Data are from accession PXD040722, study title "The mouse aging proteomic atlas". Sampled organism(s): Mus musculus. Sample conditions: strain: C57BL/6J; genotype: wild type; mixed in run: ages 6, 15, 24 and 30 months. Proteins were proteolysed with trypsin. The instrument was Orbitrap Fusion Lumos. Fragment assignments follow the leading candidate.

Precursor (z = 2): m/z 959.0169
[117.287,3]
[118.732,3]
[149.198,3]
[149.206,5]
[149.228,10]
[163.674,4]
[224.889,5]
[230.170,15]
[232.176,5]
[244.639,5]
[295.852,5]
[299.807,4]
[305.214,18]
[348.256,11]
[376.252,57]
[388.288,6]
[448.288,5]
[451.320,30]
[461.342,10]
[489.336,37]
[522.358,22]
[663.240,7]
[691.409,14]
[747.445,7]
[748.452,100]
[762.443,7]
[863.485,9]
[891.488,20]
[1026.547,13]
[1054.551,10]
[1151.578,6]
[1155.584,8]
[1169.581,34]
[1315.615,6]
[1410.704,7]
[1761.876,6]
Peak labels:
451.320 → y1
522.358 → y2
748.452 → y4
863.485 → y5
1026.547 → y6
1155.584 → y7
376.252 → b1
489.336 → b2
691.409 → b3
762.443 → b4
891.488 → b5
1054.551 → b6
1169.581 → b7
1151.578 → b7-H2O
348.256 → a1
461.342 → a2
305.214 → intact tag
Peptide matches:
* (tmtpro)-AIW(ox)AEYDPEAK(tmtpro) (very likely)
Mods: a TMTpro tag on the N-terminus, oxidation on W3 and a TMTpro tag on K11; Theoretical neutral mass: 1916.0177 Da; Precursor mass error: +0.8 ppm; Explained intensity: 79%